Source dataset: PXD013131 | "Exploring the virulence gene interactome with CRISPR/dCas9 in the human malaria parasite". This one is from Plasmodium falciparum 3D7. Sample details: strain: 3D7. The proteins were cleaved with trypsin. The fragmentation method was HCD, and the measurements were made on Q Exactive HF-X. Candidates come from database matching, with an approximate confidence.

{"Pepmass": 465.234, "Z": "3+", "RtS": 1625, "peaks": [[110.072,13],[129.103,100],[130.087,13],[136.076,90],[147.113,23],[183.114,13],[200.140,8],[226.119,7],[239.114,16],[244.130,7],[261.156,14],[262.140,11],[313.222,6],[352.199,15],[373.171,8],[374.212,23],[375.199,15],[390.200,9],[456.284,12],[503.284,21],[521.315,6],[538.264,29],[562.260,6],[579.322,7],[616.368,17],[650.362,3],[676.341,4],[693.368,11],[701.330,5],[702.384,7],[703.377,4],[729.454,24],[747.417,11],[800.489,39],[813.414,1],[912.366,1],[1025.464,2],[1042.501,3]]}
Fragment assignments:
mz,ion
147.113,y1
261.156,y2
375.199,y3
538.264,y4
701.330,y5
1042.501,y8
352.199,b3
579.322,b5
693.368,b6
129.103,y1-H2O
130.087,y1-NH3
244.130,y2-NH3
1025.464,y8-NH3
676.341,b6-NH3
239.114,int. TH
110.072,H immonium
136.076,Y immonium
Interpretation: ITHINNYYNNK - 0.99
Modified residues: none | Molecular formula: C62H92N18O19 | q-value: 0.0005 | Source protein: Rhoptry protein (PF3D7_1229300, Q8I5C6) | Protein's organism: Plasmodium falciparum | Observed mass: 1392.680 Da | Order not fixed by the main ion series: I1-H3, I4-N5
Probable co-eluting peptide: KALILQDK, 2+, precursor 464.80. Ions: b2 200.140, y2 262.140, b3 313.222, y3 390.200, y4 503.284, y5 616.368, y6 729.454, y7 800.489